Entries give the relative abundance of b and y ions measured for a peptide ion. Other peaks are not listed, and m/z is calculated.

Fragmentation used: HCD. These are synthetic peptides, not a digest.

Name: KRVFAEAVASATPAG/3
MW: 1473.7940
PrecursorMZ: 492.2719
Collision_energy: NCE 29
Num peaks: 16
147.076 6 y2
244.129 100 y3
345.177 3 y4
366.214 2 b6^2
401.732 8 b7^2
451.266 14 b8^2
486.785 17 b9^2
530.301 23 b10^2
565.819 23 b11^2
616.343 39 b12^2
731.420 6 b6
802.457 11 b7
901.525 9 b8
972.562 7 b9
1059.595 2 b10
1130.632 4 b11

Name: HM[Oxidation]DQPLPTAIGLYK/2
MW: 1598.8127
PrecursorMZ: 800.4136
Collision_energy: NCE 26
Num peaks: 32
147.113 17 y1
285.102 57 b2
310.176 47 y2
400.129 34 b3
423.260 8 y3
468.716 2 b8^2
480.282 49 y4
504.234 6 b9^2
528.187 57 b4
560.776 6 b10^2
589.287 26 b11^2
593.366 17 y5
600.853 2 y11^2
625.240 3 b5
645.829 7 b12^2
664.403 8 y6
727.361 3 b13^2
731.884 16 y13^2
738.324 44 b6
765.451 2 y7
862.503 69 y8
936.424 4 b8
975.587 5 y9
1007.461 10 b9
1072.640 100 y10
1120.546 20 b10
1177.567 16 b11
1200.699 14 y11
1290.651 23 b12
1315.726 52 y12
1453.714 9 b13
1462.761 9 y13

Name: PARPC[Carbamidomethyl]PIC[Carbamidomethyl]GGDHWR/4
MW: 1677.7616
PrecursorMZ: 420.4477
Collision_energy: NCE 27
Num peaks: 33
163.103 4 b3^2
169.097 6 b2
175.119 23 y1
243.114 5 y6^3
249.632 39 y3^2
291.644 71 b5^2
307.146 7 y4^2
325.198 12 b3
335.656 12 y5^2
340.171 28 b6^2
361.198 55 y2
364.167 26 y6^2
366.503 9 y9^3
396.713 14 b7^2
444.182 100 y7^2
452.198 5 y11^3
476.728 4 b8^2
498.257 45 y3
500.725 12 y8^2
504.231 18 y12^3
505.239 4 b9^2
527.910 100 y13^3
549.251 24 y9^2
582.282 56 b5
591.263 8 b11^2
613.284 10 y4
670.306 12 y5
677.793 4 y11^2
679.334 3 b6
727.327 57 y6
792.419 9 b7
887.358 58 y7
1000.442 4 y8

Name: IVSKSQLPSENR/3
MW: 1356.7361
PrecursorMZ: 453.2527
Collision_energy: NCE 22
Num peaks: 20
175.119 1 y1
213.160 17 b2
289.162 2 y2
300.192 1 b3
301.648 32 y5^2
322.192 3 b6^2
358.190 2 y6^2
378.734 6 b7^2
418.204 1 y3
427.261 1 b8^2
505.237 7 y4
529.783 2 y9^2
573.299 100 y10^2
602.289 58 y5
622.833 35 y11^2
643.377 15 b6
715.373 2 y6
756.461 10 b7
843.432 1 y7
930.464 4 y8

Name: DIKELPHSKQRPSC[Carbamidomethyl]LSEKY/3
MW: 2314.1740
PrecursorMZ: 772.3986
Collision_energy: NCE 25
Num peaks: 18
182.081 9 y1
229.118 3 b2
310.176 19 y2
486.256 23 b4
524.793 4 b9^2
599.340 21 b5
639.335 4 y5
666.873 10 b11^2
741.872 7 y12^2
810.402 11 y13^2
858.928 100 y14^2
895.473 5 b15^2
915.470 42 y15^2
938.989 7 b16^2
979.991 54 y16^2
1003.510 61 b17^2
1044.039 25 y17^2
1067.557 9 b18^2

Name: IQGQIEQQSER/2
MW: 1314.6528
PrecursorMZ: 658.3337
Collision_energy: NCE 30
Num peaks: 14
175.119 7 y1
242.150 37 b2
299.171 11 b3
304.162 3 y2
391.194 9 y3
427.230 10 b4
519.252 10 y4
601.792 10 y10^2
647.311 16 y5
776.353 40 y6
889.437 30 y7
1017.496 10 y8
1074.517 100 y9
1202.576 4 y10

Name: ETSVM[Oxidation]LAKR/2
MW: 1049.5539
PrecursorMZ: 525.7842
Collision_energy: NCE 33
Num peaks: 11
175.119 94 y1
231.098 18 b2
244.171 4 y4^2
303.214 34 y2
317.689 27 y5^2
318.130 8 b3
367.223 24 y6^2
374.251 90 y3
410.739 28 y7^2
461.263 18 y8^2
487.335 100 y4

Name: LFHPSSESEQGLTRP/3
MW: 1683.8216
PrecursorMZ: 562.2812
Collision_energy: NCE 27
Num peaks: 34
116.071 10 y1
243.655 2 y4^2
261.160 1 b2
272.172 10 y2
291.655 1 b5^2
335.171 1 b6^2
336.195 9 y6^2
373.219 34 y3
398.219 23 b3
399.693 5 b7^2
400.717 2 y7^2
443.209 9 b8^2
444.233 1 y8^2
486.303 18 y4
507.730 13 b9^2
543.325 100 y5
571.759 7 b10^2
582.303 3 b5
600.270 8 b11^2
644.312 2 y12^2
656.812 1 b12^2
669.336 4 b6
671.383 37 y6
707.336 1 b13^2
712.842 1 y13^2
785.386 10 b14^2
786.376 3 y14^2
798.378 23 b7
800.426 4 y7
885.410 19 b8
887.458 2 y8
1014.453 19 b9
1142.511 1 b10
1199.533 5 b11

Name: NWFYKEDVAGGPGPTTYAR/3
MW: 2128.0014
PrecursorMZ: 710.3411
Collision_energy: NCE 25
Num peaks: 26
175.119 11 y1
246.156 5 y2
301.130 29 b2
354.687 21 y6^2
431.725 100 y8^2
448.198 11 b3
460.235 19 y9^2
488.746 5 y10^2
510.267 7 y4
611.315 6 y5
708.367 45 y6
711.328 6 b13^2
759.881 7 y15^2
765.389 23 y7
810.378 5 b15^2
841.413 19 y16^2
862.442 56 y8
868.399 8 b6
914.947 48 y17^2
919.463 13 y9
976.485 35 y10
983.426 13 b7
1047.522 15 y11
1082.494 15 b8
1153.531 5 b9
1267.574 19 b11

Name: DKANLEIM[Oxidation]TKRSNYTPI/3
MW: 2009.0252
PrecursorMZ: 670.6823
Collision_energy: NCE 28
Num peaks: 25
132.102 1 y1
229.155 100 y2
244.129 7 b2
315.166 4 b3
330.202 5 y3
336.172 1 b6^2
429.209 2 b4
540.296 1 y9^2
542.293 2 b5
607.309 1 y5
613.814 1 y10^2
658.853 1 b11^2
671.336 17 b6
702.369 1 b12^2
734.877 2 y12^2
759.391 2 b13^2
784.420 2 b7
791.419 1 y13^2
840.922 6 b14^2
848.440 5 y14^2
850.442 4 y7
883.959 18 y15^2
891.446 51 b15^2
1079.584 1 y9
1468.746 1 y12